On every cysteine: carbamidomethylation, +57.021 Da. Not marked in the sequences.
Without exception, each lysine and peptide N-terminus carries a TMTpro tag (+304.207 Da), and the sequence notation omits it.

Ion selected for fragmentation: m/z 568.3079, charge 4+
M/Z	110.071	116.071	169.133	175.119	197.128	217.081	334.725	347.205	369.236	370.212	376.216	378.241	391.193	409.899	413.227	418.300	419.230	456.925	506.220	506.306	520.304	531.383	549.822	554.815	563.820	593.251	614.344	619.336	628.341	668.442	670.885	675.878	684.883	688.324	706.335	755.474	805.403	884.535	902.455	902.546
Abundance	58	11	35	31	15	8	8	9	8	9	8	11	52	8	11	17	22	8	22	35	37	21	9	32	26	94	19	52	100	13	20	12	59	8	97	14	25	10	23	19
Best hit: LLHSFHSELPVLSDSER - high
Molecular formula: C95[13C]7H161N25[15N]2O31; Mass error: -0.1 ppm; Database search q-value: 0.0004; Source protein: Nuclear pore complex protein Nup88 (NUP88, Q99567); Protein positions: 643-659; Taxon: Homo sapiens; Measured neutral mass: 2269.202 Da; Residues whose order the peaks leave open: S15-E16
Assigned peaks:
y1 175.119
y3 391.193
y4 506.220
y5 593.251
y6 706.335
y7 805.403
y8 902.455
b1 418.300
b2 531.383
b3 668.442
b3++ 334.725
b4 755.474
b4++ 378.241
b5 902.546
b6++ 520.304
b6+++ 347.205
b7++ 563.820
b7+++ 376.216
b8++ 628.341
b8+++ 419.230
b9++ 684.883
b9+++ 456.925
y6-H2O 688.324
b4-H2O++ 369.236
b5-H2O 884.535
b7-H2O++ 554.815
b8-H2O++ 619.336
b9-H2O++ 675.878
int. PV-CO 169.133
int. PV 197.128
int. SE 217.081
imm H 110.071

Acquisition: The sample is from Homo sapiens. Recorded for this sample: material: cells. Digestion was done with trypsin. Acquired with HCD fragmentation.